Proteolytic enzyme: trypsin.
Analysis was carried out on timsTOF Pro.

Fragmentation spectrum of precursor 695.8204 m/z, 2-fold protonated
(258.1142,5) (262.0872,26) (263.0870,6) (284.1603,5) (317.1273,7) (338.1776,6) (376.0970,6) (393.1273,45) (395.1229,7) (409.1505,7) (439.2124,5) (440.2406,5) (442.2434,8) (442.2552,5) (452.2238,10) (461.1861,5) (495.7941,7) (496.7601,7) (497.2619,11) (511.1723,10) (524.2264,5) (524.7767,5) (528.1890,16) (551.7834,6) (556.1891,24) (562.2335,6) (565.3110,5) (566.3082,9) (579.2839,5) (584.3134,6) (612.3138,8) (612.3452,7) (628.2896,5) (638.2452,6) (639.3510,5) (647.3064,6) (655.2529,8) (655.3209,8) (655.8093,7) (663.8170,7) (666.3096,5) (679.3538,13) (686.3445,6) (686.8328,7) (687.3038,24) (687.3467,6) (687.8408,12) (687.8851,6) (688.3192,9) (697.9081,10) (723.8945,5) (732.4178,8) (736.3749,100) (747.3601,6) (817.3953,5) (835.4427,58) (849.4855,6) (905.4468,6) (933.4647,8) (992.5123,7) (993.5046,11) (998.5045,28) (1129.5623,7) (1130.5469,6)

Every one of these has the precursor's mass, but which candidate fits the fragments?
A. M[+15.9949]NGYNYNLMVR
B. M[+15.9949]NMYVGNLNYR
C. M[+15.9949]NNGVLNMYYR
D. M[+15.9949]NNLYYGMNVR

B, which is M[+15.9949]NMYVGNLNYR. Matches (b and y ions) = 2 for A, 12 for B, 3 for C and 2 for D.

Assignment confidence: 98%
Annotation: 262.0872: b2 | 338.1776: y2 | 376.0970: b3-NH3 | 393.1273: b3 | 452.2238: y3 | 556.1891: b4 | 565.3110: y4 | 655.2529: b5 | 663.8170: precursor-CH4SO 2+ | 679.3538: y5 | 687.3038: precursor-NH3 2+ | 736.3749: y6 | 835.4427: y7 | 998.5045: y8 | 1129.5623: y9